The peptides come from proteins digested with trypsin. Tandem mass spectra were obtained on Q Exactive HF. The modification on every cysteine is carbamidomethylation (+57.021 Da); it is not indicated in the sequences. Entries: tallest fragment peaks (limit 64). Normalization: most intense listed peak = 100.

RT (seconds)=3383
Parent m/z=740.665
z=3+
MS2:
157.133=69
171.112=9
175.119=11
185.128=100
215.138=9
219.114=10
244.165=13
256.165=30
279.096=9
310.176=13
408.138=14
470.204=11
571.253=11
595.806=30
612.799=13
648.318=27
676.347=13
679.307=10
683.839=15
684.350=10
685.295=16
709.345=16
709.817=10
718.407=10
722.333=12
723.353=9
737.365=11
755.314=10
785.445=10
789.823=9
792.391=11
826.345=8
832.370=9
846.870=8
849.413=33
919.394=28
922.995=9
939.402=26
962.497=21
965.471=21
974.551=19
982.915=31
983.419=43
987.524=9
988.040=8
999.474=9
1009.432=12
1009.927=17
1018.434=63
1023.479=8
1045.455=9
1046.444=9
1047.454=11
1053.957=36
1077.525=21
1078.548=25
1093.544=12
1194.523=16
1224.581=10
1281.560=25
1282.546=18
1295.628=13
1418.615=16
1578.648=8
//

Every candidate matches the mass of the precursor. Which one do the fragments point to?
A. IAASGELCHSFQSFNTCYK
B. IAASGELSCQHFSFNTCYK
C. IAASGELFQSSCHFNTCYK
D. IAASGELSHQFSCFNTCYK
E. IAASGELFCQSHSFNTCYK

A, peptide IAASGELCHSFQSFNTCYK.

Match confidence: near certain, 99%
Assignments:
157.133: a2+
185.128: b2+
256.165: b3+
310.176: y2+
470.204: y3+
571.253: y4+
685.295: y5+
709.817: y11++
789.823: y12++
832.370: y6+
919.394: y7+
939.402: y15++
982.915: y16++
983.419: y16++ 13C
1009.432: y17-H2O++
1009.927: y17-NH3++
1018.434: y17++
1047.454: y8+
1053.957: y18++
1194.523: y9+
1281.560: y10+
1418.615: y11+
1578.648: y12+